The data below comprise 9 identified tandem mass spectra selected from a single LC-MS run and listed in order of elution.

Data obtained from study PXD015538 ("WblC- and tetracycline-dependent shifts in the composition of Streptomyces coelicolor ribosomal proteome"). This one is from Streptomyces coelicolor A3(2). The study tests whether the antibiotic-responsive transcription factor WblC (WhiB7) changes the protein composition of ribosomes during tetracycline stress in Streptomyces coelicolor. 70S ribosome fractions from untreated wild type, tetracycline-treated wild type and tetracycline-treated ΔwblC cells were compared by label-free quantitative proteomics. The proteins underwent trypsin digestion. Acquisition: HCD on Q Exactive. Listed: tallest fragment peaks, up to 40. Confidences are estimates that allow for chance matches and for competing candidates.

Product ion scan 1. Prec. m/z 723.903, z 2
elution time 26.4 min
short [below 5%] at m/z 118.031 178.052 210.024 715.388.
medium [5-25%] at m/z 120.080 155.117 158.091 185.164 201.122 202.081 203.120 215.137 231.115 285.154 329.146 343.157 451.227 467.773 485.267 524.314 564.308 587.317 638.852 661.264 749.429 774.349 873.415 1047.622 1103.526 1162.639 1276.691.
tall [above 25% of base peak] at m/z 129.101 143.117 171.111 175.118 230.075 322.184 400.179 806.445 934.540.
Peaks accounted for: 175.118 y1 +R, 322.184 y2 +F, 451.227 y3 +E, 564.308 y4 +I, 749.429 y6 +GK, 806.445 y7 +G, 934.540 y8 +K, 467.773 y8++, 1047.622 y9 +I, 524.314 y9++, 1162.639 y10 +D, 1276.691 y11 +N, 638.852 y11++, 171.111 b2 +AV, 285.154 b3 +N, 400.179 b4 +D, 158.091 y1-NH3, 143.117 a2, 715.388 precursor-NH3++, 202.081 int ND-CO, 230.075 int ND, 343.157 int NDI, 120.080 Imm-F
Putative IDs:
* AVNDIKGGKIEFR (prob. 99%)
Share of listed intensity explained: 75%; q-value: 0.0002

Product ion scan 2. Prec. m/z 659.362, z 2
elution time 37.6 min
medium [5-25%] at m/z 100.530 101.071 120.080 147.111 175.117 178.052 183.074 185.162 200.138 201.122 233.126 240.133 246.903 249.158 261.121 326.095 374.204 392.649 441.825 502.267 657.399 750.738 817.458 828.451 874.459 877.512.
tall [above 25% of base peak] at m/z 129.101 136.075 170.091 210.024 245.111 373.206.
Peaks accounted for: 147.111 y1 +K, 373.206 y3 +PE, 874.459 y7, 817.458 b7, 129.101 y1-H2O, 374.204 int PYL, 502.267 int PYLQ, 101.071 Imm-Q, 136.075 Imm-Y
Putative IDs:
* KMLAPYLQPEK (prob. 90%)
Share of listed intensity explained: 46%; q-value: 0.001

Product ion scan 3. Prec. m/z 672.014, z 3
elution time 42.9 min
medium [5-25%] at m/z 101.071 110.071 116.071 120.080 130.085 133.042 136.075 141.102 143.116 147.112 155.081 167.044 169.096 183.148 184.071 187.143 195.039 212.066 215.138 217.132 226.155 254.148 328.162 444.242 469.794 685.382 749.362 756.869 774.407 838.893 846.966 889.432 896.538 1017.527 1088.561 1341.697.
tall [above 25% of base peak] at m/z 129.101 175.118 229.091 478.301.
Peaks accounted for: 175.118 y1 +R, 774.407 y7, 889.432 y8 +D, 1017.527 y9 +K, 1088.561 y10 +A, 1341.697 y13 +PGV, 229.091 b2 +NN, 328.162 b3 +V, 212.066 b2-NH3, 254.148 int PGV, 101.071 Imm-Q
Putative IDs:
* NNVTLMPGVAKDGSVQVER (prob. 90%)
Share of listed intensity explained: 30%; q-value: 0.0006

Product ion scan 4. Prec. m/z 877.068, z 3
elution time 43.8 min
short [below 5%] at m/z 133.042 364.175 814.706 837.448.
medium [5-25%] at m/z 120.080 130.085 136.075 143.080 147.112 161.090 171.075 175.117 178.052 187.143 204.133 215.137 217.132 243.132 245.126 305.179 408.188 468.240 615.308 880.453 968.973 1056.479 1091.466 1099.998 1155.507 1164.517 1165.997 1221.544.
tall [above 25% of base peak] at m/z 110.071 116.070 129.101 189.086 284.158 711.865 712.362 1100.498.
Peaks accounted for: 147.112 y1 +K, 204.133 y2 +G, 305.179 y3 +T, 468.240 y4 +Y, 615.308 y5 +F, 712.362 y6 +P, 1056.479 y18++, 1099.998 y19++ +S, 1164.517 y20++ +E, 189.086 b2 +ST, 129.101 y1-H2O, 130.085 y1-NH3, 1155.507 y20-H2O++, 171.075 b2-H2O, 284.158 b3-H2O, 161.090 a2, 187.143 int TI-CO, 215.137 int TI, 217.132 int PF-CO, 243.132 int IE, 245.126 int PF, 408.188 int PFY, 110.071 Imm-H, 120.080 Imm-F, 133.042 Imm-C(cam), 136.075 Imm-Y, 1100.498 y19++ iso1
Putative IDs:
* STIESGTIRAEVC(cam)SEC(cam)HPFYTGK (prob. 90%)
Share of listed intensity explained: 77%; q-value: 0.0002

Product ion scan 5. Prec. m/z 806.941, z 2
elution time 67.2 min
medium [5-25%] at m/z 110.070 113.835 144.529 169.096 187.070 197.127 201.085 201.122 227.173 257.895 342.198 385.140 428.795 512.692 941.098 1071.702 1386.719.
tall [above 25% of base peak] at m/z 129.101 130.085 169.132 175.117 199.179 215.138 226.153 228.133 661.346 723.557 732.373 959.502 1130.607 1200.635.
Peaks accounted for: 175.117 y1 +R, 661.346 y6, 732.373 y7 +A, 959.502 y9 +NI, 1200.635 y12 +AGL, 1386.719 y14 +GE, 227.173 b2 +II, 199.179 a2
Putative IDs:
* IIGEAGLNIAGMQVAR (prob. 90%)
Share of listed intensity explained: 39%; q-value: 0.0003

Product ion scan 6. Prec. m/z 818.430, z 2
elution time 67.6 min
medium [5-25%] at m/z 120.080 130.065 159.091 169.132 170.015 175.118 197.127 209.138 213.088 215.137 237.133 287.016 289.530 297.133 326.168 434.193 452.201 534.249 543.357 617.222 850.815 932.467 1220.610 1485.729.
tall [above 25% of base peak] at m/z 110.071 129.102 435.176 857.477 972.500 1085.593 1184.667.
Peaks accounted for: 175.118 y1 +R, 543.357 y5, 857.477 y8 +AQD, 972.500 y9 +D, 1085.593 y10 +I, 1184.667 y11 +V, 452.201 b3 +QWH, 297.133 b2-H2O, 434.193 b3-H2O, 435.176 b3-NH3, 534.249 b4-NH3, 209.138 int HV-CO, 237.133 int HV, 110.071 Imm-H, 159.091 Imm-W
Putative IDs:
* QWHVIDAQDVVLGR (prob. 90%)
Share of listed intensity explained: 66%; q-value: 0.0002

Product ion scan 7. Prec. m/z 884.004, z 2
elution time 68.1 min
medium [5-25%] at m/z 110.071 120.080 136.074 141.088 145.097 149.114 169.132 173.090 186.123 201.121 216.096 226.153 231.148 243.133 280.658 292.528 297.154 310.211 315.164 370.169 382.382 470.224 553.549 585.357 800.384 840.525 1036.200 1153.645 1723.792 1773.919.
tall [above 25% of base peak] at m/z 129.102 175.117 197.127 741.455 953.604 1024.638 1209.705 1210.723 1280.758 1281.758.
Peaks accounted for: 175.117 y1 +R, 741.455 y7, 840.525 y8 +V, 953.604 y9 +L, 1024.638 y10 +A, 1280.758 y13 +AGQ, 173.090 b2 +TA, 370.169 b4-H2O, 470.224 b5-NH3, 145.097 a2, 169.132 int VP-CO, 197.127 int VP, 216.096 int TN, 297.154 int TNV-H2O, 310.211 int LVP, 315.164 int TNV, 1281.758 y13 iso1
Putative IDs:
* TATNVAGQALVPVIVSAR (prob. 90%)
Share of listed intensity explained: 62%; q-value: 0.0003

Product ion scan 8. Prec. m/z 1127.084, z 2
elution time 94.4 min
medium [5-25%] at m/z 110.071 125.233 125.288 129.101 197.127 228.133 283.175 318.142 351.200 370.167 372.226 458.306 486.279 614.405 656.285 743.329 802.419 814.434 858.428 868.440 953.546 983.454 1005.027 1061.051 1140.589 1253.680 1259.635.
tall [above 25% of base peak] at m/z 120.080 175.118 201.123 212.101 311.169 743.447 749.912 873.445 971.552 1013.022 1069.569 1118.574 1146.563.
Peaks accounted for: 175.118 y1 +R, 458.306 y4 +GII, 614.405 y5 +R, 743.447 y6 +E, 971.552 y8 +LD, 749.912 y13++, 814.434 y14++ +E, 1013.022 y18++, 1069.569 y19++ +I, 983.454 b9, 953.546 y8-H2O, 1140.589 y10-NH3, 1253.680 y11-NH3, 1061.051 y19-NH3++, 201.123 a2, 1118.574 precursor-NH3++, 212.101 int PN, 311.169 int PNV, 656.285 int PNVSEE
Putative IDs:
* DIPNVSEEVLADLDERGIIR (prob. 99%)
Share of listed intensity explained: 68%; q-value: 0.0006

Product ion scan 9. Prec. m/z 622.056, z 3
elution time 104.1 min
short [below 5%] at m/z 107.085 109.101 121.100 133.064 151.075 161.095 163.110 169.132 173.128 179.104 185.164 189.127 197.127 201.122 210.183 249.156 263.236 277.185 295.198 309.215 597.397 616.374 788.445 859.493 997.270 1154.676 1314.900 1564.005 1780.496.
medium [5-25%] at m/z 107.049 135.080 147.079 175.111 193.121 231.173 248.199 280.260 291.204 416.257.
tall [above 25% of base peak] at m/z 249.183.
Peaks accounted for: 416.257 y4, 616.374 y6 +SL, 788.445 y8 +AT, 859.493 y9 +A, 1154.676 y12 +PVV, 597.397 b6, 185.164 a2
Putative IDs:
* LVSLLALPVVAATSLGALR (prob. 90%)
Share of listed intensity explained: 7%; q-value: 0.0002